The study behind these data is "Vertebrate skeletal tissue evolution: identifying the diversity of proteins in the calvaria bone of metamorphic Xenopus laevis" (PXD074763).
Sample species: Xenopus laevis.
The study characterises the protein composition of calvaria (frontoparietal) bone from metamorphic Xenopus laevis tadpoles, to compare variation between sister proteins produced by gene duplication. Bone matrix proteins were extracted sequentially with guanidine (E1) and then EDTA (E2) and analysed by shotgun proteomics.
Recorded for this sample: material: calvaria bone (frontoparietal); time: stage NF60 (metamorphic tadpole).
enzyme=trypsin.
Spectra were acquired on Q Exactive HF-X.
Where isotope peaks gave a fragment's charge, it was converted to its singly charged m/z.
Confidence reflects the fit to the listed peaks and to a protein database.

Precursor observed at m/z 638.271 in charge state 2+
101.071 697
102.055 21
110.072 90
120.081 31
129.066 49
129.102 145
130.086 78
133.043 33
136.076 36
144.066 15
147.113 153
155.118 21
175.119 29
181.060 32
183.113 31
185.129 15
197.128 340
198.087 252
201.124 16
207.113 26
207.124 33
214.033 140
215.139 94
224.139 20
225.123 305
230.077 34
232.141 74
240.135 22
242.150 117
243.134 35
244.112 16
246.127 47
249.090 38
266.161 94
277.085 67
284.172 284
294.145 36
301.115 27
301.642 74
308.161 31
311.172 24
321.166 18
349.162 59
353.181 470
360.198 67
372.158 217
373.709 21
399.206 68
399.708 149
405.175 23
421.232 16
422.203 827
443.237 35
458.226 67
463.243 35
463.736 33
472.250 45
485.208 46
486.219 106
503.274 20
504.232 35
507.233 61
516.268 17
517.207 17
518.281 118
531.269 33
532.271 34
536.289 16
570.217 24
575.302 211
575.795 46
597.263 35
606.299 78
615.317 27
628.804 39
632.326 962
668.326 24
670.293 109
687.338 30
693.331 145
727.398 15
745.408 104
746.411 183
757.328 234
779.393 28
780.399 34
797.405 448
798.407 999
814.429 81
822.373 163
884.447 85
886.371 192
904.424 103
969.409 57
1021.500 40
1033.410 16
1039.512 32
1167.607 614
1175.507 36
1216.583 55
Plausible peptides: {"ELM[Oxidation]ESYM[Oxidation]QGR": "90%"}
Molecular formula: C51H82N14O20S2
Matched intensity: 23%
Bonds covered: 8 of 9
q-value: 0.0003
Precursor neutral mass: 1274.527 Da
Order not shown by the fragments: E1-L2
Fragment matches: 101.071 immonium Q | 102.055 a1 | 136.076 immonium Y | 175.119 y1 | 215.139 a2 | 225.123 b2-H2O | 232.141 y2 | 243.134 b2 | 360.198 y3 | 372.158 b3-H2O | 443.237 y4-CH4SO | 485.208 y8-CH4SO^2+ | 507.233 y4 | 517.207 y8^2+ | 606.299 y5-CH4SO | 670.293 y5 | 693.331 y6-CH4SO | 757.328 y6 | 822.373 y7-CH4SO | 886.371 y7 | 969.409 y8-CH4SO | 1033.410 y8